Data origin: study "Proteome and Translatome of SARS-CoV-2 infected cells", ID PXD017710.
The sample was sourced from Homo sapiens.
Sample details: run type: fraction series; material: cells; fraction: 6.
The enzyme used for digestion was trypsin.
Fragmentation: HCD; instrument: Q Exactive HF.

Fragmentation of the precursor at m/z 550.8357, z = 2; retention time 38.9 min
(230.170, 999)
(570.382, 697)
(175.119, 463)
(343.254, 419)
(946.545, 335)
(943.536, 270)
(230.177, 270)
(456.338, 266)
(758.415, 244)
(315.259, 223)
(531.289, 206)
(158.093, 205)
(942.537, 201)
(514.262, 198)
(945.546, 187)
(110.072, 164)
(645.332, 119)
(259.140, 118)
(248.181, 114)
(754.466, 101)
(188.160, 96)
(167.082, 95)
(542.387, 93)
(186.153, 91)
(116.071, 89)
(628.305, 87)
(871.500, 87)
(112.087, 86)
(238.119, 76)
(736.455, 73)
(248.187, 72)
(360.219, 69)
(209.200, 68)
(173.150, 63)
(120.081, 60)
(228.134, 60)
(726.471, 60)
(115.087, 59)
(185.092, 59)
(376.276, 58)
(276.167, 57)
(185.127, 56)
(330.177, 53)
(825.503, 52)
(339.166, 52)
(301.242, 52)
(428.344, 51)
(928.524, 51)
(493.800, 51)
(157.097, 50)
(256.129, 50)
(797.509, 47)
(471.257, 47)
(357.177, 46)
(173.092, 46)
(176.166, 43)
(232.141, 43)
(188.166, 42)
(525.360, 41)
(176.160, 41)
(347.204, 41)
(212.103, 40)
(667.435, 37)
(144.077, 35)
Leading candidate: [TMT6plex]-LLNPSATR
Reliability: 99%
PTMs: a TMT 6/10/11-plex tag on the N-terminus; Elemental formula: C45[13C]4H86N13[15N]O14; Bonds covered: 7 of 7; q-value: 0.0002; Precursor neutral mass: 1099.657 Da
Fragment ions: 230.170 -> whole tag, 570.382 -> b3, 175.119 -> y1, 343.254 -> b1, 456.338 -> b2, 758.415 -> y7, 315.259 -> a1, 531.289 -> y5, 158.093 -> y1-NH3, 514.262 -> y5-NH3, 645.332 -> y6, 259.140 -> y2-NH3, 754.466 -> b5, 167.082 -> int(PS-H2O), 542.387 -> a3, 628.305 -> y6-NH3, 112.087 -> Imm-R-NH3, 238.119 -> int(PSA-H2O), 736.455 -> b5-H2O, 228.134 -> int(LN), 726.471 -> a5, 185.092 -> int(PS), 276.167 -> y2, 330.177 -> y3-NH3, 825.503 -> b6, 428.344 -> a2, 157.097 -> int(PS-CO), 256.129 -> int(PSA), 797.509 -> a6, 357.177 -> int(PSAT), 173.092 -> int(AT), 347.204 -> y3, 212.103 -> int(NP), 667.435 -> b4